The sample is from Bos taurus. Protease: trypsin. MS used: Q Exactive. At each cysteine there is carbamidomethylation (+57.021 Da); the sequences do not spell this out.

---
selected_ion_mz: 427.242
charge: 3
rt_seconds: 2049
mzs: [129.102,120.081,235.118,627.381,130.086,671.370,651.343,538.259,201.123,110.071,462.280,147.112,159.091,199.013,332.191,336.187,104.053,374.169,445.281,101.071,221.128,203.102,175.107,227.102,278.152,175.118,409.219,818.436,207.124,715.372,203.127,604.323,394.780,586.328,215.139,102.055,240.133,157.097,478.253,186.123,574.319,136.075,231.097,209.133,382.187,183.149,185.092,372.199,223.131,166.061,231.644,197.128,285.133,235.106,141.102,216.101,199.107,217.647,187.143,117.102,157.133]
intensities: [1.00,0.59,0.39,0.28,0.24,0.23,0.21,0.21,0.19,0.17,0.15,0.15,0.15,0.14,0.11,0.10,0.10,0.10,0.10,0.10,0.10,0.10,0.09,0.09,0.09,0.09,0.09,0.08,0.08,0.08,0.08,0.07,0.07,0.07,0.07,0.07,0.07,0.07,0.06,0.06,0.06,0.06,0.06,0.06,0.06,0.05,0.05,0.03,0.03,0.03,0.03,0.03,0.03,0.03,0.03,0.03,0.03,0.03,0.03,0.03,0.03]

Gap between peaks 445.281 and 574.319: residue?
The gap is 129.038, which matches glutamate (E), residue mass 129.043.

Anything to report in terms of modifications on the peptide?
No, none.

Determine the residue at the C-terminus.
K = lysine.

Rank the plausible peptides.
KVPHFPEIGQK (confidence 99%)

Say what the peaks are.
147.112 (y1 +K) | 332.191 (y3 +GQ) | 445.281 (y4 +I) | 574.319 (y5 +E) | 671.370 (y6 +P) | 336.187 (y6++) | 818.436 (y7 +F) | 478.253 (y8++ +H) | 462.280 (b4) | 231.644 (b4++) | 129.102 (y1-H2O) | 130.086 (y1-NH3) | 223.131 (b4-NH3++) | 409.219 (b7-H2O++) | 374.169 (int FPE) | 382.187 (int PHF) | 101.071 (Imm-Q) | 102.055 (Imm-E) | 110.071 (Imm-H) | 120.081 (Imm-F)

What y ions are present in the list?
y1, y3, y4, y5, y6, y7 and y8.